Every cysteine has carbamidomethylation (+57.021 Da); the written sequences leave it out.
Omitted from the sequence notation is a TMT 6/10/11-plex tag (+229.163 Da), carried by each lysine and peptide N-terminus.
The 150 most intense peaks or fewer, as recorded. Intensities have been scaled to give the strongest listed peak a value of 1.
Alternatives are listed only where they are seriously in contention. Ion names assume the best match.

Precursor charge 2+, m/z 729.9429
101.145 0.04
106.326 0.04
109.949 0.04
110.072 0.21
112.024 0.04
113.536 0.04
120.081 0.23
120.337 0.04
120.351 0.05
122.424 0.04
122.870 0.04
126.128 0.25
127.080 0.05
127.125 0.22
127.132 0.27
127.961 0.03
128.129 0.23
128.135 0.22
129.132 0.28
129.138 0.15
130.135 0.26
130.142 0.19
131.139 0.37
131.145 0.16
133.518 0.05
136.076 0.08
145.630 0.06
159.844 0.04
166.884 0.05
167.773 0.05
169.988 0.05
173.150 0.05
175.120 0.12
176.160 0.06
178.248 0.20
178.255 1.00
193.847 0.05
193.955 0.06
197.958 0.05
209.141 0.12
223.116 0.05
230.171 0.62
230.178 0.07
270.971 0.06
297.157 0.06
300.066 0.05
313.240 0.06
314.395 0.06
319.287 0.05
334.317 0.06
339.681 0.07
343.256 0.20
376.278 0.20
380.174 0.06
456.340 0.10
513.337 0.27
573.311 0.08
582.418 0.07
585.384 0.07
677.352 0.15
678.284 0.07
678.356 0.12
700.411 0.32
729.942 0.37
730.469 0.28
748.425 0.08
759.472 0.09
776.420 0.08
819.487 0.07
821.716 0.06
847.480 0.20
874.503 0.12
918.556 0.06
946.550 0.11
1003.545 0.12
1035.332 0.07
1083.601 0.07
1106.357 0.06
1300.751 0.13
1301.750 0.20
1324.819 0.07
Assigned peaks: y(1) (376.278) | y(2) (513.337) | y(4) (759.472) | y(5) (874.503) | y(6) (1003.545) | b(1) (343.256) | b(2) (456.340) | b(3) (585.384) | b(4) (700.411) | b(5) (847.480) | b(6) (946.550) | b(7) (1083.601) | a(5) (819.487) | a(6) (918.556) | precursor^2+ (729.942) | imm. H (110.072) | imm. F (120.081) | tag ion (230.171) | reporter ion (126.128) | reporter ion (127.125) | reporter ion (127.132) | reporter ion (128.129) | reporter ion (128.135) | reporter ion (129.132) | reporter ion (129.138) | reporter ion (130.135) | reporter ion (130.142) | reporter ion (131.139) | reporter ion (131.145)
Peptide: ILEDFVHK
Confidence: very high, 99%
Elemental formula: C63[13C]8H113N13[15N]2O17; Theoretical neutral mass: 1457.8648 Da; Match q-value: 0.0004; Observed mass: 1457.871 Da; Order taken from the database: none

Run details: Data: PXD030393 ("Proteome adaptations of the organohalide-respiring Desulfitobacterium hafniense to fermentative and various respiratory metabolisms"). Origin (species): Desulfitobacterium hafniense DCB-2. Experimental condition: strain: DCB-2; material: cells; extract: OFF-Gel peptide fraction; fraction: 04. Proteins were cut into peptides with trypsin. Recorded with HCD fragmentation (instrument: Orbitrap Fusion Lumos).